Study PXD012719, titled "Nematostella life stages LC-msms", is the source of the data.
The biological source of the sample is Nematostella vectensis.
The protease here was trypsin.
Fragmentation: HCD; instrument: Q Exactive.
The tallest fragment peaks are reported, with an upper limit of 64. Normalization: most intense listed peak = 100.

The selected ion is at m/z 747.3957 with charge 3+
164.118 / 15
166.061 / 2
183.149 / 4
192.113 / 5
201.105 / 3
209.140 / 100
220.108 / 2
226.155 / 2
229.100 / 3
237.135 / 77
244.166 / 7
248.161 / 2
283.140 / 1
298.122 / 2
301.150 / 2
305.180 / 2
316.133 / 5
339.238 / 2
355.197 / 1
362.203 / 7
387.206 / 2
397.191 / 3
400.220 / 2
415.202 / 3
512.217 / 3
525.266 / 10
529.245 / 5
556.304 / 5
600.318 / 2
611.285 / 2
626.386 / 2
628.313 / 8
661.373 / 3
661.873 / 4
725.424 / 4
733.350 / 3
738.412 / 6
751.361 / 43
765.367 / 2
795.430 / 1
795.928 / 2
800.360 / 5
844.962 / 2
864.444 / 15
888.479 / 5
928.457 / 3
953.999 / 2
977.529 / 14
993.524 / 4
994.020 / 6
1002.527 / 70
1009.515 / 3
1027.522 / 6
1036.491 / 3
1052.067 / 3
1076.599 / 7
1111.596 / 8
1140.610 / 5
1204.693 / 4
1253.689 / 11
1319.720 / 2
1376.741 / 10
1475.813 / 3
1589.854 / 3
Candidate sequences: {"HVPMSVNVGDKVLLPEYGGTK": "99%"}
Calculated mass: 2239.1671 Da; Intensity explained: 80%; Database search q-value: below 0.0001; Protein: 10 kDa heat shock protein, mitochondrial (NEMVEDRAFT_v1g178050, A7RHS8); Organism: Nematostella vectensis; Stretches of unproven order: P15-E16, T20-K21
Fragment matches:
209.140	a2
237.135	b2
1002.527	y19(2+)
751.361	y7
864.444	b8
977.529	y9
1376.741	b13
525.266	y5
628.313	internal PMSVNV
1076.599	y10
362.203	y4
738.412	y14(2+)
994.020	y19-NH3(2+)
888.479	y17(2+)
529.245	internal PMSVN
316.133	internal PMS
1204.693	y11
993.524	y19-H2O(2+)
733.350	y7-H2O
1589.854	y15
415.202	internal VPMS
1475.813	y14
1036.491	b10
201.105	internal PM-CO
229.100	internal PM
1052.067	y20(2+)
301.150	internal SVN
765.367	b7
305.180	y3
795.928	y15(2+) iso1
844.962	y16(2+)
953.999	y18(2+)
400.220	internal SVNV
1319.720	y12
298.122	internal PMS-H2O
248.161	y2
283.140	internal SVN-H2O
795.430	y15(2+)